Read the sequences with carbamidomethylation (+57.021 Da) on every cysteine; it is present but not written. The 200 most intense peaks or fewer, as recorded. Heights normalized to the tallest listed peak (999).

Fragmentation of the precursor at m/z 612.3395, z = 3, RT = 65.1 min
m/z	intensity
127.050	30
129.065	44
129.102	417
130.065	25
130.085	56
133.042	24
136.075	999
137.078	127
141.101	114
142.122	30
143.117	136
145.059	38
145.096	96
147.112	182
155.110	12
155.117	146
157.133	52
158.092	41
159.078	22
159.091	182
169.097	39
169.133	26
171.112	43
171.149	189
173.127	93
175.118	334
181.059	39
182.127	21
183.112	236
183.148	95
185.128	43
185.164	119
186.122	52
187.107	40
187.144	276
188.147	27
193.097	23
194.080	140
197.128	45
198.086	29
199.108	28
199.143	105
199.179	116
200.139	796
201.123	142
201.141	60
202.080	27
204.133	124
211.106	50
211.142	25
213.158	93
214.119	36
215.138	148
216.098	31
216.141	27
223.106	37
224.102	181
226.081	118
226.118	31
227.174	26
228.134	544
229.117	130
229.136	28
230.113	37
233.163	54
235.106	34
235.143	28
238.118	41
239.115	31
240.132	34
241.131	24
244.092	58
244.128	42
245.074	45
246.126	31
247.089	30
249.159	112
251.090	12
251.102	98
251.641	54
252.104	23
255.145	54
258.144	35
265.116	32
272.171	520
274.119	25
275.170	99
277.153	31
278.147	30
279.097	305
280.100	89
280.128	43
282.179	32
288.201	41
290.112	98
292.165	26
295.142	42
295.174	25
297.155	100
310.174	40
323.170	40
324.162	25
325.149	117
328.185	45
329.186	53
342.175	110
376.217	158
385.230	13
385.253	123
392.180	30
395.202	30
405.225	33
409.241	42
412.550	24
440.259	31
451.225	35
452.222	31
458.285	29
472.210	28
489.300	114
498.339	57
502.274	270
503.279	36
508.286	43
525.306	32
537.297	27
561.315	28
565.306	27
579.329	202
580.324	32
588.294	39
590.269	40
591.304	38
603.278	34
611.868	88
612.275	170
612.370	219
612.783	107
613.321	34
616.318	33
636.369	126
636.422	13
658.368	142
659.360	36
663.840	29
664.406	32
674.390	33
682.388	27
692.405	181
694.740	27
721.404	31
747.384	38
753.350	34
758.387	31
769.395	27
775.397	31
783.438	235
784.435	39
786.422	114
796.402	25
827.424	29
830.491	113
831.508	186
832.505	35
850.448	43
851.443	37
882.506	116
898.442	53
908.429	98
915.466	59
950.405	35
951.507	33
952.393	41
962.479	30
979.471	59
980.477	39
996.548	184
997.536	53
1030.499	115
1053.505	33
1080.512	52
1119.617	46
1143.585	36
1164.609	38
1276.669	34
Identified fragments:
ion	m/z
imm. C(cam)	133.04
y1-NH3	158.09
y1	175.12
b2	239.12
y2-NH3	255.15
y2	272.17
y3	385.25
b4	395.20
y4	498.34
b5	508.29
b6-H2O	561.32
b6	579.33
y5	658.37
b7-H2O	674.39
b7	692.41
y6-NH3	769.40
y6	786.42
y7-NH3	898.44
y7	915.47
y8	1030.50
y9	1143.59
Candidate: HTGVLALLDEQCILPR
Certainty: probable, 90%
Calculated monoisotopic mass: 1833.9771 Da | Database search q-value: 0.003 | Neutral mass: 1833.997 Da | Order not shown by the fragments: H1-T2, G3-V4

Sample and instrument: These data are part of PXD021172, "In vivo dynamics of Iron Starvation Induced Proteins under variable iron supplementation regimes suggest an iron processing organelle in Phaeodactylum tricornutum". The sample was taken from Phaeodactylum tricornutum. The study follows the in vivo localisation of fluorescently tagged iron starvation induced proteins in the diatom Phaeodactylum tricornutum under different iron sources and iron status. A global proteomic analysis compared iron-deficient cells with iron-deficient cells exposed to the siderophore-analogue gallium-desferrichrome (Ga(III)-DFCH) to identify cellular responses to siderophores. Sample details: material: cells. Digestion protease: trypsin. Note that the instrument was Q Exactive Plus.